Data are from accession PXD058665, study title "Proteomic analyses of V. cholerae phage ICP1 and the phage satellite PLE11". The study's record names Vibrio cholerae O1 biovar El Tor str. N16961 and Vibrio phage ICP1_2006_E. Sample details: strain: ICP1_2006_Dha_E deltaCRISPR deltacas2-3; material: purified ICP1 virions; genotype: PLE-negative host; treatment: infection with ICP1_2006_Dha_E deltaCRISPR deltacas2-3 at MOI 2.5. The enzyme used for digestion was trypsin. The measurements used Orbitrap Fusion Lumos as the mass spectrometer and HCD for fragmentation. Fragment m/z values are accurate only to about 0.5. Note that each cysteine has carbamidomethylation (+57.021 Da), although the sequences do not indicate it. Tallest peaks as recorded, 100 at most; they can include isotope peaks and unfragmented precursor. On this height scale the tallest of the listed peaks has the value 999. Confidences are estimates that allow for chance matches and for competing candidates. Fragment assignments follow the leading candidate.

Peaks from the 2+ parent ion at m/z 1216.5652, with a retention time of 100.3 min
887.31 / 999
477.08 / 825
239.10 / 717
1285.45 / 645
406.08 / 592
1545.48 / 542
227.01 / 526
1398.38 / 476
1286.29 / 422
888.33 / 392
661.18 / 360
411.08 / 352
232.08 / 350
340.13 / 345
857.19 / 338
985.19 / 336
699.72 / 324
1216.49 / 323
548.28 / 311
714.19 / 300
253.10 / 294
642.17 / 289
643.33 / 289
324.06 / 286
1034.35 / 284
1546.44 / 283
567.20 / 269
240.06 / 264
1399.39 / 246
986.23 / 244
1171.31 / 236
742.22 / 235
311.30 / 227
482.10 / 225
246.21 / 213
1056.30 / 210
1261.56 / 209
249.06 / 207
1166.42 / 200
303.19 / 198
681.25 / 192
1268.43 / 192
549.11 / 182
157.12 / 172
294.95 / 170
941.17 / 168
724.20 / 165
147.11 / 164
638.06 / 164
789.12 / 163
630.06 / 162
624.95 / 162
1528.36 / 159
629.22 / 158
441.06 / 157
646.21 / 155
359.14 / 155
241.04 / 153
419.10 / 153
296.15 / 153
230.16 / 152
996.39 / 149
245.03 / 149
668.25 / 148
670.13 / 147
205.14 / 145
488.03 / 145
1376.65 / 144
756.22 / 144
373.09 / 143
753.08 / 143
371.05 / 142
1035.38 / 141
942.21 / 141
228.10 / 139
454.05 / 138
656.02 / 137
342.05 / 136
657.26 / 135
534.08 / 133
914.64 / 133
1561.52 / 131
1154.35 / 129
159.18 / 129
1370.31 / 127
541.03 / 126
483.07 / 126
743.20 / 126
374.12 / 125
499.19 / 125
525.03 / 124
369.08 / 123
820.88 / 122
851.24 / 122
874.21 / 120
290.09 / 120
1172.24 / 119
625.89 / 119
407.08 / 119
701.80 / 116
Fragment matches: 406.08: y3, 477.08: y4, 548.28: y5, 661.18: y6, 887.31: y8, 1034.35: y9, 1261.56: y11, 1376.65: y12, 290.09: b3, 419.10: b4, 742.22: b6, 857.19: b7, 985.19: b8, 1056.30: b9, 1171.31: b10, 1285.45: b11, 1398.38: b12, 699.72: b12²⁺, 1545.48: b13, 1154.35: b10-NH3, 714.19: a6, 724.20: b6-H2O or y13²⁺, 407.08: y3 13C, 743.20: b6 13C, 888.33: y8 13C, 986.23: b8 13C, 1035.38: y9 13C, 1172.24: b10 13C, 1286.29: b11 13C, 1399.39: b12 13C, 1546.44: b13 13C
Likeliest peptide: TMGEWHDQADNIFPELAACVK (prob. 99%)
Precursor mass error: +9.1 ppm
Bonds covered: 14 of 20
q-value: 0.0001
Precursor neutral mass: 2431.116 Da
Order not shown by the fragments: T1-G3, W5-H6, P14-E15, C19-K21